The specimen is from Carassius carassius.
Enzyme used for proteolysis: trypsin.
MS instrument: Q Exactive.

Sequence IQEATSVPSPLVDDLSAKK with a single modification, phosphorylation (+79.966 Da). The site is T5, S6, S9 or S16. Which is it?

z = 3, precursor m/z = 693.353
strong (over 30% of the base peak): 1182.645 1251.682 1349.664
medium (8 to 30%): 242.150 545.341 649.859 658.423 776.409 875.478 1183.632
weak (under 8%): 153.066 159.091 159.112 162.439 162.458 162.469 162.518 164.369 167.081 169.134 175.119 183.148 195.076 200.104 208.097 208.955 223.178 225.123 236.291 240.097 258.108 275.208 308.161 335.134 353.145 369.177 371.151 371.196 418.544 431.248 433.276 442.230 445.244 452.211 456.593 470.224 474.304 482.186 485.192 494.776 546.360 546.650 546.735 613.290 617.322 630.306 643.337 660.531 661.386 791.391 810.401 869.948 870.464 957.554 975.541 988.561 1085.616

Compatible with b6 at 630.306 and y12 at 1349.664: S9. Not compatible: S6. Compatible with b6 at 630.306 and y12 at 1349.664: S9. Not compatible: T5. Compatible with y7 at 776.409, y8 at 875.478 and y10 at 1085.616: S9. Not compatible: S16. The modified residue is S9: IQEATSVPS[+79.9663]PLVDDLSAKK.

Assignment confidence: very high, 99%
Annotated peaks:
b2-NH3	225.12
internal-QE-H2O	240.10
b2	242.15
internal-QE	258.11
y2	275.21
b3	371.20
y4	433.28
b4	442.23
y5	546.36
b6-NH3	613.29
b6	630.31
y6	661.39
y7	776.41
y15-NH3^2+	810.40
y8	875.48
y9	988.56
y10	1085.62
y12-H3PO4	1251.68
y12	1349.66